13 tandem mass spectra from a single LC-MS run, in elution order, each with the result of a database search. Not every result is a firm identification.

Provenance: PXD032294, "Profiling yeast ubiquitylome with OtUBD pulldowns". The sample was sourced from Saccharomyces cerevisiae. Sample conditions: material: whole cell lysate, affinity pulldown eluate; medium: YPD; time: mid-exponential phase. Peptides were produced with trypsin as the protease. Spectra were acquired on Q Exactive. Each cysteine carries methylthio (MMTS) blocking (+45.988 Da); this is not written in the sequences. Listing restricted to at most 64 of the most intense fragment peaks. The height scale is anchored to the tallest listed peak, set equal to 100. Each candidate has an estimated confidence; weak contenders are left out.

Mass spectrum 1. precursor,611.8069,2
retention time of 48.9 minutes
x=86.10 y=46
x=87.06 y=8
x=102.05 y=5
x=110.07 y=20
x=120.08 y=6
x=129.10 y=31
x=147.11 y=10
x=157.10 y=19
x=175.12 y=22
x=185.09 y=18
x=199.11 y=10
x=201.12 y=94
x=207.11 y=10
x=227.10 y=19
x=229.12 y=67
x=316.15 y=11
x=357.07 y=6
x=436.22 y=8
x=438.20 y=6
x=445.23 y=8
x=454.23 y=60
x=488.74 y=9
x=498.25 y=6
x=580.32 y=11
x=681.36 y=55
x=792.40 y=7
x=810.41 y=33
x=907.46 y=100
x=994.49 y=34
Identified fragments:
mz,ion
175.12,y1 +R
580.32,y3 +YK(+114.04)
681.36,y4 +T
810.41,y5 +E
907.46,y6 +P
454.23,y6^2+
994.49,y7 +S
229.12,b2 +DL
316.15,b3 +S
792.40,y5-H2O
445.23,y6-H2O^2+
488.74,y7-H2O^2+
201.12,a2
157.10,SP-CO internal
185.09,SP internal
199.11,PE-CO internal
227.10,PE internal
86.10,Imm-L/I
102.05,Imm-E
Best candidate: DLSPETYK(+114.04)R (0.90)

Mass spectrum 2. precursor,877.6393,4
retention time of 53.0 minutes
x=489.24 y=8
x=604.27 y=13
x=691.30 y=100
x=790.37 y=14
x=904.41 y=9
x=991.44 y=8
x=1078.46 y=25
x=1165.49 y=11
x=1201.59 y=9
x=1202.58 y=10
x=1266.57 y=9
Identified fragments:
mz,ion
604.27,y5
691.30,y6 +S
790.37,y7 +V
904.41,y8 +N
991.44,y9 +S
1078.46,y10 +S
1165.49,y11 +S
1266.57,y12 +T
1201.59,b10
Best candidate: KNEEKENTDLPADNEQNAAETSSSNVSGNEER via the M+1 peak (0.65); KNEEKENTDLPADNEQN(+0.98)AAETSSSNVSGNEER (0.05); KNEEKENTDLPADN(+0.98)EQNAAETSSSNVSGNEER (0.05); KN(+0.98)EEKENTDLPADNEQNAAETSSSNVSGNEER (0.05)

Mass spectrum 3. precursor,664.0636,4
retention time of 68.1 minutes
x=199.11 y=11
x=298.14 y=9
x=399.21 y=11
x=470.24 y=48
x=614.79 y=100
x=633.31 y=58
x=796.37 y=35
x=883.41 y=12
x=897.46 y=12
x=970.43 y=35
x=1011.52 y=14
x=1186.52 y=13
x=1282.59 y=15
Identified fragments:
mz,ion
399.21,y3 +SHR
470.24,y4 +A
633.31,y5 +Y
796.37,y6 +Y
883.41,y7 +S
970.43,y8 +S
1282.59,y12
199.11,PT internal
Best candidate: LAPTNSGGSGGKLDDPSGASSYYASHR via the M+1 peak (0.85)

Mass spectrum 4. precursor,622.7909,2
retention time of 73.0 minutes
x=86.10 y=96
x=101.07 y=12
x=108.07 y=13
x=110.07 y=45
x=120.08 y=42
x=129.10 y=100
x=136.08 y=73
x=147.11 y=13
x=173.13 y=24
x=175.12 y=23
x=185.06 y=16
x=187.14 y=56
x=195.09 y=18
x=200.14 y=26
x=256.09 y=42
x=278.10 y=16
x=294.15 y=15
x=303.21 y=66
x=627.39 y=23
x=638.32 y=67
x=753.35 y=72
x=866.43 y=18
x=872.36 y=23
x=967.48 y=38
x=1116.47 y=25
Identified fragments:
mz,ion
175.12,y1 +R
638.32,y6
753.35,y7 +N(+0.98)
866.43,y8 +I
967.48,y9 +T
1116.47,y10 +C
278.10,b2 +KC
86.10,Imm-L/I
136.08,Imm-Y
Best candidate: KCTIN(+0.98)GVSYGR (0.99)

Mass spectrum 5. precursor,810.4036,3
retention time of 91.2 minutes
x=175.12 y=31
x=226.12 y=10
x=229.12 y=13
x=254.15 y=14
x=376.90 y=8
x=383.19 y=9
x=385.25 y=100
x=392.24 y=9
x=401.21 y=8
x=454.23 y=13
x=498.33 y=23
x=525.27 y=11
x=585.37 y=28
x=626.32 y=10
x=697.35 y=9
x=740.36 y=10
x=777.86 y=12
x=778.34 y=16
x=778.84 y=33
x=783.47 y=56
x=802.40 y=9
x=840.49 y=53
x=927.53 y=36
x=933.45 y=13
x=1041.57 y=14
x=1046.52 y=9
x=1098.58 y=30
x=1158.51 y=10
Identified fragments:
mz,ion
175.12,y1 +R
385.25,y3 +PL
498.33,y4 +L
585.37,y5 +S
783.47,y7 +PT
392.24,y7^2+
840.49,y8 +G
927.53,y9 +S
1041.57,y10 +N
1098.58,y11 +G
401.21,b4
254.15,b3-H2O
383.19,b4-H2O
454.23,b5-H2O
525.27,b6-H2O
626.32,b7-H2O
697.35,b8-H2O
229.12,VE internal
Best candidate: ATVEAATAATGN(+0.98)GNTGNSGPTSLPLR (0.70); ATVEAATAATGNGN(+0.98)TGNSGPTSLPLR (0.10); ATVEAATAATGNGNTGNSGPTSLPLR via the M+1 peak (0.05)

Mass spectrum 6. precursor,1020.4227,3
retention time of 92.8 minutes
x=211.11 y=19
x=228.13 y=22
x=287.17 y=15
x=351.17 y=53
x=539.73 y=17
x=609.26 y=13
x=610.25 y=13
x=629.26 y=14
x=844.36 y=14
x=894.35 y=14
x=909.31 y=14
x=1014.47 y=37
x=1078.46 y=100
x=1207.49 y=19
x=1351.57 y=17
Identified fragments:
mz,ion
351.17,y3 +GM(+15.99)K
629.26,y5 +YD
844.36,y7 +TN
1078.46,y9 +PH
539.73,y9^2+
1207.49,y10 +E
1351.57,y12 +SG
228.13,b2 +LN
287.17,y3-CH4SO
211.11,b2-NH3
Best candidate: LNN(+0.98)GSGTFDDVELDNDSGEPHTNYDGM(+15.99)K via the M+1 peak (0.75); LNNGSGTFDDVELDN(+0.98)DSGEPHTNYDGM(+15.99)K via the M+1 peak (0.10)

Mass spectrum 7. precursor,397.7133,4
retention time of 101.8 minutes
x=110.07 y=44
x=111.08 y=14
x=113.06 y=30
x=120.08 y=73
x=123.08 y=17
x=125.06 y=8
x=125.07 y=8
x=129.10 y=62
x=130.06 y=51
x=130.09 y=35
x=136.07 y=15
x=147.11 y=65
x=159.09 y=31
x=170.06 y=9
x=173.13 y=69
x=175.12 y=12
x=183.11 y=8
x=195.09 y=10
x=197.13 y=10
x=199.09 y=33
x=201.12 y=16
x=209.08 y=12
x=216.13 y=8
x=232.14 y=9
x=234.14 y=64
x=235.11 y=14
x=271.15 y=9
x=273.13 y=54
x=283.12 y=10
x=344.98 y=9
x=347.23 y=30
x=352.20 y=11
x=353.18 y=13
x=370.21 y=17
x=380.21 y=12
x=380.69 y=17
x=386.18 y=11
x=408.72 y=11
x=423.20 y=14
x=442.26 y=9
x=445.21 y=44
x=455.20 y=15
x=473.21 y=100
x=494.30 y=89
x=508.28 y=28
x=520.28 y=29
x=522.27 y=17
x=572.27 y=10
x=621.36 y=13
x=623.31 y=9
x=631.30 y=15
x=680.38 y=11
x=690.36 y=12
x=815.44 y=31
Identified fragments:
mz,ion
147.11,y1 +K
197.13,y3^2+ +VF
508.28,y4 +D
621.36,y5 +L
815.44,y7 +GH
271.15,b2 +NR
386.18,b3 +D
473.21,b4 +S
572.27,b5 +V
129.10,y1-H2O
130.09,y1-NH3
455.20,b4-H2O
445.21,a4
423.20,GHLD internal
110.07,Imm-H
120.08,Imm-F
Best candidate: NRDSVSLGHLDVFK via the M+1 peak (0.99)

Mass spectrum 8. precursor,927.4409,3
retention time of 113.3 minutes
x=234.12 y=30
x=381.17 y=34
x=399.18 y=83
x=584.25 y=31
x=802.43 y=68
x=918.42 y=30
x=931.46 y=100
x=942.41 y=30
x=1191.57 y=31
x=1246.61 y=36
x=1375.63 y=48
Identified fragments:
mz,ion
802.43,y7
931.46,y8 +E
1246.61,y11 +DSL
1375.63,y12 +E
399.18,b3 +NFH
584.25,b5 +NA
381.17,b3-H2O
234.12,a2
Best candidate: NFHNAIDEFSTKEDSLENSALQNR via the M+1 peak (0.90)

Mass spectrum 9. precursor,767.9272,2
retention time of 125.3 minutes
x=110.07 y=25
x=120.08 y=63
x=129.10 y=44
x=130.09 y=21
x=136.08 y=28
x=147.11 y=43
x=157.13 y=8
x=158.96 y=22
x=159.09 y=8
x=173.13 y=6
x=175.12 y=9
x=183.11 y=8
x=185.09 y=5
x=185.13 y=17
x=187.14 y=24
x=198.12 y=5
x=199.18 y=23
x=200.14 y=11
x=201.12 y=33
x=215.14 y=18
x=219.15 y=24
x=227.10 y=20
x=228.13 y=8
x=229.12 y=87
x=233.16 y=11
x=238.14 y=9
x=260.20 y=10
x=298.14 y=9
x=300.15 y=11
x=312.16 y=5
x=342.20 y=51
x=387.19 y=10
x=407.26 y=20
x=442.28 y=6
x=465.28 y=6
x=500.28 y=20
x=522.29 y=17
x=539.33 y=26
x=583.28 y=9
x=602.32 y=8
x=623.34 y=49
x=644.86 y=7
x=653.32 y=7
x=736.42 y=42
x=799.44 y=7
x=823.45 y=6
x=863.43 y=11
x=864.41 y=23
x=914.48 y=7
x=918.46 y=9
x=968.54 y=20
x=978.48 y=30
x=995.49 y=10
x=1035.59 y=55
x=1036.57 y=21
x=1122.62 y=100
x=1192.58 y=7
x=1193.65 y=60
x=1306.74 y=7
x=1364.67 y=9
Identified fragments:
mz,ion
147.11,y1 +K
260.20,y2 +I
407.26,y3 +F
522.29,y4 +D
623.34,y5 +T
736.42,y6 +I
1035.59,y8 +GK(+114.04)
1122.62,y9 +S
1193.65,y10 +A
1306.74,y11 +L
229.12,b2 +ID
342.20,b3 +L
500.28,b5 +AS
799.44,b7 +GK(+114.04)
129.10,y1-H2O
130.09,y1-NH3
644.86,y11-H2O^2+
201.12,a2
157.13,LA-CO internal
185.13,LA internal
187.14,IT-CO internal
215.14,IT internal
300.15,DLA internal
120.08,Imm-F
Best candidate: IDLASGK(+114.04)ITDFIK (0.90)

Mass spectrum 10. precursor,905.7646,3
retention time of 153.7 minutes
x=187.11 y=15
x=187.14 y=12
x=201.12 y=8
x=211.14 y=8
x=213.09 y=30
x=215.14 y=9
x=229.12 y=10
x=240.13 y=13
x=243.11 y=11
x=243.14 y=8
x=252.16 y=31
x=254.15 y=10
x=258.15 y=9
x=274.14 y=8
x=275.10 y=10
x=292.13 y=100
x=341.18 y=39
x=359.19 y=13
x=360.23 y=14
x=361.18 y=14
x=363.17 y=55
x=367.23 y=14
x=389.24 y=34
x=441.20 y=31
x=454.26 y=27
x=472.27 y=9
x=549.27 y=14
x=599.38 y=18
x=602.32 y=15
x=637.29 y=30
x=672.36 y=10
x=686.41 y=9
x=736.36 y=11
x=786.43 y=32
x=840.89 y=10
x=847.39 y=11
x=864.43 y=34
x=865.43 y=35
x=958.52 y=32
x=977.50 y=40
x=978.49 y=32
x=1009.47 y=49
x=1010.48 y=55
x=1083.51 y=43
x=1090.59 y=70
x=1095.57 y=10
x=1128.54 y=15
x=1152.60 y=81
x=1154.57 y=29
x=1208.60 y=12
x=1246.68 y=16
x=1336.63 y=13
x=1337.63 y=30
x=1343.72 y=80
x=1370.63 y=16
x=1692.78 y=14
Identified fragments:
mz,ion
389.24,y3 +LEK
599.38,y5 +PI
686.41,y6 +S
958.52,y9 +SAN
1095.57,y10 +H
1152.60,y11 +G
1692.78,y15
1009.47,y18^2+ +PDI
187.11,b2 +SV
549.27,b5 +YQA
258.15,y2-H2O
363.17,YQA internal
Best candidate: SVYQAFPDIDCYIGHSANSPILEK via the M+2 peak (0.90)

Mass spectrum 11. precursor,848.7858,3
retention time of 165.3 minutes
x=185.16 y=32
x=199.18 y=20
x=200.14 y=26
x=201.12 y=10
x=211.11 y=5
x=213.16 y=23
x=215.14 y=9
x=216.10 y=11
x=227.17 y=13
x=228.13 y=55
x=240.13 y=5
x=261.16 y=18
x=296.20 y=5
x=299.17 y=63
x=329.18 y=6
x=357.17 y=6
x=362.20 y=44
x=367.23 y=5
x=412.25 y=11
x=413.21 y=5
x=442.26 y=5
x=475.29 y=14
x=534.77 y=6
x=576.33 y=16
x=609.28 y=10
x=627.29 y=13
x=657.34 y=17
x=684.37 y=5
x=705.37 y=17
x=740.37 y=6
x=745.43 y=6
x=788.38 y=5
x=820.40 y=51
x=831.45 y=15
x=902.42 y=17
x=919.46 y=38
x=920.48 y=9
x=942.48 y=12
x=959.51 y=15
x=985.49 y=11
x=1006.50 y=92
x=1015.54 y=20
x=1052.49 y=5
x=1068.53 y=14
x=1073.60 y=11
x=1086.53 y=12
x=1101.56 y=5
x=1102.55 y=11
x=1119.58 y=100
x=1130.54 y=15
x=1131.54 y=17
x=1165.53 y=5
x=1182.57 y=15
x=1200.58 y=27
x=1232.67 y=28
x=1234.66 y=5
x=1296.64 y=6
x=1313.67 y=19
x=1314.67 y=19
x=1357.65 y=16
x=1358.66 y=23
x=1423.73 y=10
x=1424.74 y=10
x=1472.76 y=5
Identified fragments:
mz,ion
831.45,y8
959.51,y9 +Q
228.13,b2 +NL
357.17,b3 +E
1357.65,b12
942.48,y9-NH3
211.11,b2-NH3
919.46,b17-H2O^2+
200.14,a2
329.18,a3
1358.66,b12 isotope
Best candidate: NLEAVRPSCIIDIIQSGENLALK via the M+2 peak (0.60)

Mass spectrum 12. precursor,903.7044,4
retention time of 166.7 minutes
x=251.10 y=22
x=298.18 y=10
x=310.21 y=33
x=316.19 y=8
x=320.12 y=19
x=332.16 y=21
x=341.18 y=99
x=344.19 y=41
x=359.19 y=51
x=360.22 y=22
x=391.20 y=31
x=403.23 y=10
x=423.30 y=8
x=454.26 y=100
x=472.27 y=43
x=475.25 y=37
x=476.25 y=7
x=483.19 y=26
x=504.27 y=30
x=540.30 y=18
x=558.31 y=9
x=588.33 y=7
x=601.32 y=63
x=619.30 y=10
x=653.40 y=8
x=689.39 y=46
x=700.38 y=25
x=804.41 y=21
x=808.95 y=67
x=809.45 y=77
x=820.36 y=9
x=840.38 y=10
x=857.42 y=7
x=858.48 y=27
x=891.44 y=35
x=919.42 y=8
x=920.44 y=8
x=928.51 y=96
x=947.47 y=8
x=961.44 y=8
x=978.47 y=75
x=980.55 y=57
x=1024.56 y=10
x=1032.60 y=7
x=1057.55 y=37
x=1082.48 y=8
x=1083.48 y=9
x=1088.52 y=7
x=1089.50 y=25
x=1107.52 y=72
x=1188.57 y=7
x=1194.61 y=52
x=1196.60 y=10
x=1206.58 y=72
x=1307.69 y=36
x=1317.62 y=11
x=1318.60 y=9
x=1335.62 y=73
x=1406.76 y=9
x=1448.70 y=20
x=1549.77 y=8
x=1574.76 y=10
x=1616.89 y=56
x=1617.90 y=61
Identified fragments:
mz,ion
403.23,y3 +VER
504.27,y4 +T
619.30,y5 +D
928.51,y8 +PIV
1057.55,y9 +E
1194.61,y10 +H
1307.69,y11 +L
1406.76,y12 +V
1616.89,y14 +PL
808.95,y14^2+
858.48,y15^2+ +V
980.55,y17^2+ +PF
391.20,b3 +LNY
820.36,b6 +WQD
919.42,b7 +V
1082.48,b8 +Y
310.21,VPL internal
320.12,GFD internal
332.16,SPF internal
344.19,PFV internal
423.30,PLVL internal
483.19,YGFD internal
653.40,PFVPLV internal
689.39,PLVLHE internal
809.45,y14^2+ isotope
1083.48,b8 isotope
1617.90,y14 isotope
Best candidate: LNYWQDVYGFDYSPFVPLVLHEPIVDTVER via the M+1 peak (0.99)

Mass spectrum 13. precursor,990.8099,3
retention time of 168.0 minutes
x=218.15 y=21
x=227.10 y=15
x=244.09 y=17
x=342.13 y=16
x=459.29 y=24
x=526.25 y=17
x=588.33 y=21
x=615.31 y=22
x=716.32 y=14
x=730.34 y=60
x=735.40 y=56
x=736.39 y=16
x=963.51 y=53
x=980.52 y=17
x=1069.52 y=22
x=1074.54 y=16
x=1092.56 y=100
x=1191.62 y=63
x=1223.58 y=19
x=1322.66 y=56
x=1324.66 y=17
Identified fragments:
mz,ion
218.15,y2 +AK
459.29,y4 +QL
588.33,y5 +E
735.40,y6 +F
963.51,y8 +DL
1092.56,y9 +E
1191.62,y10 +V
1322.66,y11 +M
615.31,b6
730.34,b7 +D
1069.52,b10 +PEI
1074.54,y9-H2O
526.25,b10-H2O^2+
1223.58,b12-H2O
227.10,PE internal
244.09,EN internal
342.13,DPE internal
Best candidate: SKGENVDPEIATYNEMVEDLFEQLAK via the M+1 peak (0.90)